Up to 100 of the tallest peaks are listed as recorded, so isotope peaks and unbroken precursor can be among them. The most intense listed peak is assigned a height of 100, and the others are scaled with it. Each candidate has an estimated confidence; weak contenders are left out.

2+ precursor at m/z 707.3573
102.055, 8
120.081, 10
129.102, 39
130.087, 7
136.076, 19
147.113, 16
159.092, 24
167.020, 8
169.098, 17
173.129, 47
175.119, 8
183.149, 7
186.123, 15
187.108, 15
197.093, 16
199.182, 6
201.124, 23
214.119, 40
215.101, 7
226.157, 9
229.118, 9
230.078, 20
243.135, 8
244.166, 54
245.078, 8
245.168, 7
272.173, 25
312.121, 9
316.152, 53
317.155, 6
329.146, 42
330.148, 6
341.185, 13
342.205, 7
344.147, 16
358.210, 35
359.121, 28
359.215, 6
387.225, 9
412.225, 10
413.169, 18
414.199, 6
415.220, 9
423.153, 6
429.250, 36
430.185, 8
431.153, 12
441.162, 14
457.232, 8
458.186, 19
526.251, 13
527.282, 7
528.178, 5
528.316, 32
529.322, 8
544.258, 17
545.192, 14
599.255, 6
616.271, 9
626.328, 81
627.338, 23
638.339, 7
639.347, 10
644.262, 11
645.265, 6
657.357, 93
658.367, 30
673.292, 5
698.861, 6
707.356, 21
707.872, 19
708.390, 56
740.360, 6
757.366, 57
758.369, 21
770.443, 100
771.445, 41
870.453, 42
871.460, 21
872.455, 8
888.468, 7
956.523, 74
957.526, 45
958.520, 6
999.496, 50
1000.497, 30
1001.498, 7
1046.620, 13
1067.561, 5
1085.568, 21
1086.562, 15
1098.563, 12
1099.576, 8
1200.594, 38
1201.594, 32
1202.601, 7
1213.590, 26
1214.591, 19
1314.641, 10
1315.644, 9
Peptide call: VNDEWIEVANPK - almost certain
Modified residues: none | Precursor error: +4.6 ppm | Protein: Ornithine cyclodeaminase (MMP1218, Q6LXX7) | Order not shown by the fragments: none
Peak assignments:
ion	m/z
y(7)	770.443
y(6)	657.357
y(8)	956.523
y(2)	244.166
y(8) M+1	957.526
b(3)	329.146
y(7) M+1	771.445
b(2)	214.119
y(1)-H2O	129.102
y(10)	1200.594
y(4)	429.250
y(3)	358.210
y(5)	528.316
y(10) M+1	1201.594
y(6) M+1	658.367
internal NDE	359.121
Imm-W	159.092
internal EV-CO	201.124
y(9)	1085.568
prec 2+	707.356
internal ND	230.078
b(4)	458.186
y(1)	147.113
b(2)-NH3	197.093
a(2)	186.123
y(9) M+1	1086.562
b(4)-NH3	441.162
y(3)-NH3	341.185
y(6)-H2O	639.347
y(11)	1314.641
y(4)-NH3	412.225
b(3)-NH3	312.121
y(11) M+1	1315.644
internal EV	229.118
y(2)-H2O	226.157
internal DE	245.078
y(5) M+1	529.322
internal IE	243.135
Imm-E	102.055
y(1)-NH3	130.087
y(10) M+2	1202.601
y(2) M+1	245.168
internal IEV	342.205
internal EVAN	414.199
b(3) M+1	330.148
y(3) M+1	359.215
y(9)-H2O	1067.561

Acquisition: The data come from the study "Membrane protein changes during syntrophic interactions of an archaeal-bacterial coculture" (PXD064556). Organisms in this study: Nitratidesulfovibrio vulgaris str. Hildenborough and Methanococcus maripaludis S2. Experimental condition: treatment: monoculture; material: whole cells; medium: CCMA medium, anaerobic, 37 °C; time: stationary phase. The digest was prepared with trypsin. Fragment spectra were generated by HCD and measured on Orbitrap Exploris 480.